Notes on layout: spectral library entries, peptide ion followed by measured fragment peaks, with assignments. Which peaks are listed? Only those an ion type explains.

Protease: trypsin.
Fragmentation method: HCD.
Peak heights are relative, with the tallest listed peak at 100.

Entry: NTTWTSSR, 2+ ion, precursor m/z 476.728
74.06 91 imm T
87.06 43 a1
158.09 12 y1-NH3
159.09 31 imm W
175.12 51 y1
188.10 50 a2
198.09 18 b2-H2O
199.07 17 b2-NH3
216.10 68 b2
245.13 11 y2-NH3
262.15 13 y2
299.14 16 b3-H2O
332.16 11 y3-NH3
349.18 28 y3
450.23 85 y4
636.31 100 y5
719.34 16 y6-H2O
737.36 70 y6
P(correct): 99%

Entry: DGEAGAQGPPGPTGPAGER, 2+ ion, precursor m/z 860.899
127.09 22 int(GP-CO)
145.06 10 a2
155.08 13 int(GP)
175.12 33 y1
200.10 15 int(AQ)
226.12 17 int(GPA)
258.11 18 int(GEA)
302.10 24 b3
345.14 13 a4
361.18 18 y3
373.14 12 b4
412.15 15 b5-H2O
518.26 65 y11++
529.27 15 y5
586.30 17 y6
767.37 12 y8-NH3
784.39 25 y8
841.41 21 y9
938.46 33 y10
1035.52 72 y11
1092.54 100 y12
1220.59 15 y13
1291.64 14 y14
P(correct): 99%

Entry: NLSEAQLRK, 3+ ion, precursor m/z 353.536
84.04 29 imm E-H2O
84.08 35 imm K-NH3
86.10 100 imm L/I
87.06 33 a1
101.07 18 imm Q
102.06 14 imm E
129.10 19 y1-H2O
130.09 12 y1-NH3
147.11 16 y1
189.09 39 int(SE-CO)
200.10 5 int(AQ)
200.14 52 a2
217.08 30 int(SE)
264.17 17 y4-NH3++
303.21 9 y2
308.20 33 y5++
363.72 42 y6-H2O++
372.72 12 y6++
416.29 22 y3
527.33 6 y4-NH3
544.35 17 y4
598.36 6 y5-NH3
615.39 39 y5
744.43 7 y6
P(correct): 99%